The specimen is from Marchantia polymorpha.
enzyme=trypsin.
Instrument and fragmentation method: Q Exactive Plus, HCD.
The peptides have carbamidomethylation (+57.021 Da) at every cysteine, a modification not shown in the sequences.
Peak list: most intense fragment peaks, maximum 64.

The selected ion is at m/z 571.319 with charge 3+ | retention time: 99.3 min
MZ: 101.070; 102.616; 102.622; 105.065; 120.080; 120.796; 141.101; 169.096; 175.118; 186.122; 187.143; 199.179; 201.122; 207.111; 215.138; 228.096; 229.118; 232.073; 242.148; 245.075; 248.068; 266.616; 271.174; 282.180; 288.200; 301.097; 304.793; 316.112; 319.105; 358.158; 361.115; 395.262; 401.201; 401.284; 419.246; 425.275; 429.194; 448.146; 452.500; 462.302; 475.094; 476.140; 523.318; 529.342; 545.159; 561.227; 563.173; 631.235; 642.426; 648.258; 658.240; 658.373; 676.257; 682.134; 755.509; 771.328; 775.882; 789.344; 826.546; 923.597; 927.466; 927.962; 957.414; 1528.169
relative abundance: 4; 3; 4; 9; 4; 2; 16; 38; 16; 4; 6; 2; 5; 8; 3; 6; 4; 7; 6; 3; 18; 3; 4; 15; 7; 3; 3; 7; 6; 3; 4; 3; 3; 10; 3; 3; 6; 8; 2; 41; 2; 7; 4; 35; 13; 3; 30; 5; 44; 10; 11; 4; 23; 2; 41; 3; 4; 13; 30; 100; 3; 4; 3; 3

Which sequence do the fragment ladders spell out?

A precursor at m/z 571.319 with charge 3+ means a neutral mass of 1710.935 Da.

Take water plus a proton (19.018) as the start and read the y series from the C-terminus:
y1 175.118: +156.100 = R
y2 288.200: +113.082 = L/I
y3 401.284: +113.084 = L/I
y4 529.342: +128.058 = Q
y5 642.426: +113.084 = L/I
y6 755.509: +113.083 = L/I
y7 826.546: +71.037 = A
y8 923.597: +97.051 = P
From the final y ion to the whole peptide (MH+): 788.35 = a gap, left open

The b series goes from the N-terminus, and its starting value is a proton (1.007):
b2 248.068: +247.061 = tentatively C(+57.02) + S, order unknown
b3 319.105: +71.037 = A
b4 448.146: +129.041 = E
b5 563.173: +115.027 = D
b6 676.257: +113.084 = L/I
b7 789.344: +113.087 = L/I

Sequence with mass gaps: {247.061}AEDLLPALLQLLR. Mass does not tell L from I, so L stands for either.

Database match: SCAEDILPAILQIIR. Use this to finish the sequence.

247.061 Da is SC[+57.0215], whose residues add up to 247.063.
Calculated mass 1710.934 Da; observed 1710.935 Da.

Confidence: 99%
Matched peaks: 175.118 [y1 +R]; 288.200 [y2 +I]; 401.284 [y3 +I]; 529.342 [y4 +Q]; 642.426 [y5 +L]; 755.509 [y6 +I]; 826.546 [y7 +A]; 923.597 [y8 +P]; 462.302 [y8++]; 248.068 [b2 +SC]; 319.105 [b3 +A]; 448.146 [b4 +E]; 563.173 [b5 +D]; 676.257 [b6 +I]; 789.344 [b7 +L]; 271.174 [y2-NH3]; 301.097 [b3-H2O]; 545.159 [b5-H2O]; 658.240 [b6-H2O]; 771.328 [b7-H2O]; 648.258 [a6]; 141.101 [internal PA-CO]; 169.096 [internal PA]; 201.122 [internal DI-CO]; 229.118 [internal DI]; 232.073 [internal CA]; 242.148 [internal LQ]; 245.075 [internal ED]; 282.180 [internal LPA]; 316.112 [internal AED]; 358.158 [internal EDI]; 361.115 [internal CAE]; 395.262 [internal ILPA]; 429.194 [internal AEDI]; 476.140 [internal CAED]; 523.318 [internal PAILQ]; 101.070 [Imm-Q]